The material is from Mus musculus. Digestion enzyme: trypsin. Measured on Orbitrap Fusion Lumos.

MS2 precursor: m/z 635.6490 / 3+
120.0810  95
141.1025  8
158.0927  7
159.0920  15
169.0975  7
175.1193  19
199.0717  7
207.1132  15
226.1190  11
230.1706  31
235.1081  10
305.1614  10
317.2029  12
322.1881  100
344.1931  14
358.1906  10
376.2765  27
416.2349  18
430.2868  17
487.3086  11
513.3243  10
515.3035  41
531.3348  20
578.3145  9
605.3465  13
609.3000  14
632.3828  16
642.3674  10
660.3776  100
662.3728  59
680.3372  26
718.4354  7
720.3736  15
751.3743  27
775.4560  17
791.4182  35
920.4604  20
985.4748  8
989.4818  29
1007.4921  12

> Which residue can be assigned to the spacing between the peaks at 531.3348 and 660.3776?
Subtraction gives 129.0428, which matches the residue mass of glutamate (E) (129.0426).

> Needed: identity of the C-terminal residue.
R, arginine.

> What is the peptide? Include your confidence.
[TMT6plex]-SITEMESFAATADFR
ID confidence: very strong, 99%

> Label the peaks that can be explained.
m/z 120.0810: imm(F)
m/z 158.0927: y1-17
m/z 175.1193: y1
m/z 207.1132: internal-SF-28
m/z 230.1706: whole tag
m/z 235.1081: internal-SF
m/z 305.1614: y2-17
m/z 317.2029: b1
m/z 322.1881: y2
m/z 430.2868: b2
m/z 513.3243: b3-18
m/z 531.3348: b3
m/z 609.3000: y5
m/z 632.3828: a4
m/z 642.3674: b4-18
m/z 660.3776: b4
m/z 680.3372: y6
m/z 751.3743: y7
m/z 791.4182: b5
m/z 920.4604: b6
m/z 985.4748: y9
m/z 989.4818: b7-18
m/z 1007.4921: b7

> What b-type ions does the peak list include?
b1, b2, b3, b4, b5, b6 and b7.

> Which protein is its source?
Ras-related protein Ral-A (Rala, P63321), residues 94 to 108.

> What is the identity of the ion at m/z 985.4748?
You are looking at y9 at m/z 985.4748, which corresponds to the last 9 residues (SFAATADFR), charge 1+.

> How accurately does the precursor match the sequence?
The theoretical m/z is 635.6469, which gives an error of +3.3 ppm.